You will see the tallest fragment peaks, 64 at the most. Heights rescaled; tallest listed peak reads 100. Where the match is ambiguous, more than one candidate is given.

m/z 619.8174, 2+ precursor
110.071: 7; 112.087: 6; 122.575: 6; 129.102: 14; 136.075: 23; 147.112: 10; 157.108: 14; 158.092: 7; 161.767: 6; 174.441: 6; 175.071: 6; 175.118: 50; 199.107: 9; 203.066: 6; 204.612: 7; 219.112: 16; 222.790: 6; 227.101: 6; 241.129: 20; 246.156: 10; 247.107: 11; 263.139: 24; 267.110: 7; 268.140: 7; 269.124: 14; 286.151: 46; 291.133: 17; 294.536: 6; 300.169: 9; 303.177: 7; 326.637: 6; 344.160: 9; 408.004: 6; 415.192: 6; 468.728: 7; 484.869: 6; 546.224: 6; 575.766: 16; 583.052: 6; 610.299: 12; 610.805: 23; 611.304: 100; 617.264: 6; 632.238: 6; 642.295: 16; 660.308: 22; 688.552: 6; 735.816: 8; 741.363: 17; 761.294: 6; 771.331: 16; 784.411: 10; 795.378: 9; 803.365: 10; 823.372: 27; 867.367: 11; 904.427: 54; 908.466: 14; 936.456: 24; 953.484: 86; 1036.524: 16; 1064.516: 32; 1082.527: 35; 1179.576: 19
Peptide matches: {"REPYNYLQR": "99%"}
Modified residues: none
Precursor error: -0.1 ppm
Intensity explained: 58%
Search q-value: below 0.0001
Protein's organism: Homo sapiens
Neutral mass: 1237.620 Da
Order not shown by the fragments: P3-N5
Fragment assignments: 112.09: imm(R-NH3) | 136.08: imm(Y) | 157.11: y1-H2O | 158.09: y1-NH3 | 175.12: y1 | 199.11: internal EP-CO | 227.10: internal EP | 268.14: b2-H2O | 269.12: b2-NH3 | 286.15: b2 | 303.18: y2 | 468.73: b7(2+) | 610.81: precursor-H2O(2+) | 611.30: precursor-NH3(2+) | 642.30: b5-H2O | 660.31: b5 | 795.38: a6 | 823.37: b6 | 908.47: a7 | 936.46: b7 | 953.48: y7 | 1036.52: a8 | 1064.52: b8 | 1082.53: y8

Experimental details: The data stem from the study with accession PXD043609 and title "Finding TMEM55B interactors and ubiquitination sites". The sample under study is from Homo sapiens. Conditions of this sample: strain: U2OS; material: cells; genotype: overexpression of TMEM55B-GFP; extract: GFP immunoprecipitation, gel bands. The peptides result from digestion with trypsin. The mass spectrometer used was Orbitrap Fusion Lumos, with HCD as the fragmentation method.